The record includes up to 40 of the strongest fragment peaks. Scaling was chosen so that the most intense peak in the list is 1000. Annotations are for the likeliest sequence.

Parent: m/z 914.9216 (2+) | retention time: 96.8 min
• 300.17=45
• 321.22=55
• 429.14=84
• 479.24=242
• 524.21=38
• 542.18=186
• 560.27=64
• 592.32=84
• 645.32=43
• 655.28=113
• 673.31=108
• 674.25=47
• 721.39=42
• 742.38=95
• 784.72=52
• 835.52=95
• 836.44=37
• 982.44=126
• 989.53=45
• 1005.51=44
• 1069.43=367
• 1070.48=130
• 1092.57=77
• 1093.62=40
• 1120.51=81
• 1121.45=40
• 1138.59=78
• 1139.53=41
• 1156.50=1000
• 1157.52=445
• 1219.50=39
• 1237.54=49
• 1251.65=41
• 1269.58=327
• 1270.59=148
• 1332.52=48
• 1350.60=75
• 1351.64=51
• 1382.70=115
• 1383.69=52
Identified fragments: y11 1156.50, y11 iso1 1157.52, y10 1069.43, y12 1269.58, y5 479.24, b5-H2O 542.18, y12 iso1 1270.59, y10 iso1 1070.48, y9 982.44, y13 1382.70, b6-H2O 655.28, b6 673.31, b7-H2O 742.38, y8 835.52, b4-H2O 429.14, y6 592.32, y11-H2O 1138.59, b12 1350.60, b5 560.27, y3 321.22, y13 iso1 1383.69, b12 iso1 1351.64, b11 1237.54, b12-H2O 1332.52, b6 iso1 674.25, b3-H2O 300.17, a6 645.32, y7 721.39, y12-H2O 1251.65, b11-H2O 1219.50, y8 iso1 836.44
Candidate peptides:
- EMGELLSSM[Oxidation]NEISASSK (99%)
Modifications: oxidation on M9; Chemical formula: C73H125N19O31S2; Theoretical neutral mass: 1827.8230 Da; Error: +3.1 ppm; Bond coverage: 10 of 16; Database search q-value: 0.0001; Measured neutral mass: 1827.829 Da; Order not fixed by the main ion series: E1-E4, S13-A14, S15-K17

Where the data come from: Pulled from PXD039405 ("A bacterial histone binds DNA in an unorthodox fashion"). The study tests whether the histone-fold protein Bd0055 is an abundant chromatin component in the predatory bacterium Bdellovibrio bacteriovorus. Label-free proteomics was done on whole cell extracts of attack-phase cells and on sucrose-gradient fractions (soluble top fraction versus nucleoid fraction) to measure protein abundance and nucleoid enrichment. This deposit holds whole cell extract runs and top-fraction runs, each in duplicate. Recorded for this sample: organism: Bdellovibrio bacteriovorus; material: cells; extract: sucrose gradient top fraction (soluble cytosolic proteins); method: LTQ Orbitrap Velos, CID, 120 min stepped gradient. The protein sample was treated with trypsin for digestion. Ion dissociation was performed by CID. Fragments were measured at unit resolution, so match them within 0.5 m/z.